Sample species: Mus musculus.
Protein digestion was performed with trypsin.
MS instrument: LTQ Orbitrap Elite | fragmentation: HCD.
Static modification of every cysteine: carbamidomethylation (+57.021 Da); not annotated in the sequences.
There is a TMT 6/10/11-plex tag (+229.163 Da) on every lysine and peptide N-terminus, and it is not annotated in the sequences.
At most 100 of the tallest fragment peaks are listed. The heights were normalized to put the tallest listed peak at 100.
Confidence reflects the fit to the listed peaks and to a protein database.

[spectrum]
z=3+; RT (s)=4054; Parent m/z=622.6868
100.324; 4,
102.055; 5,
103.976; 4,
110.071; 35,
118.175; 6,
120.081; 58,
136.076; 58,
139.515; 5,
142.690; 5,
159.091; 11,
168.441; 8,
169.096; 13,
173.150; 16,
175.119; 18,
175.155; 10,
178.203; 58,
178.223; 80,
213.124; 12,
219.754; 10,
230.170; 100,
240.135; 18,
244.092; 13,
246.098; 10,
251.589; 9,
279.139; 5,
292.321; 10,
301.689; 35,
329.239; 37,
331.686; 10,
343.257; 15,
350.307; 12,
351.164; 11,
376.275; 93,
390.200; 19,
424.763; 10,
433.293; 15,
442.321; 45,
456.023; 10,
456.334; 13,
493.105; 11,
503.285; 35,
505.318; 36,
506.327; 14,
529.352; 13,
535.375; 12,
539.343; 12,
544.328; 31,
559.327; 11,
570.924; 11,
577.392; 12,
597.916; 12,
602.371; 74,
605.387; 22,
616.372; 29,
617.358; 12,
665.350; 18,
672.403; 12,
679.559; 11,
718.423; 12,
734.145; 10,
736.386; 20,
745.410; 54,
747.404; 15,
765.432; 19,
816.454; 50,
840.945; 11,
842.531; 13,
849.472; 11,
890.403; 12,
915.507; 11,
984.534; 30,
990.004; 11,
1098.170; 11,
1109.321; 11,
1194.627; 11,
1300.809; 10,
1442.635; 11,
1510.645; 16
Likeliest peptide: CLLEAVSVYPEK [99%]
Modifications: only the fixed ones
Chemical formula: C79[13C]8H142N16[15N]2O24S
Monoisotopic mass: 1865.0374 Da
Mass error: +0.6 ppm
Explained intensity: 39%
Backbone bonds with an ion: 10 of 11
Protein: Proteasome adapter and scaffold protein ECM29 (Ecpas, Q6PDI5)
Residues: 670-681
Protein's organism: Mus musculus
Peptide ends: one end was not made by the enzyme
Order not shown by the fragments: S7-V8
Labelled peaks: 102.055 imm(E) | 136.076 imm(Y) | 230.170 tag ion | 301.689 y3^2 | 376.275 y1 | 390.200 b1 | 503.285 b2 | 505.318 y2 | 602.371 y3 | 616.372 b3 | 745.410 b4 | 765.432 y4 | 816.454 b5 | 915.507 b6 | 984.534 b7-H2O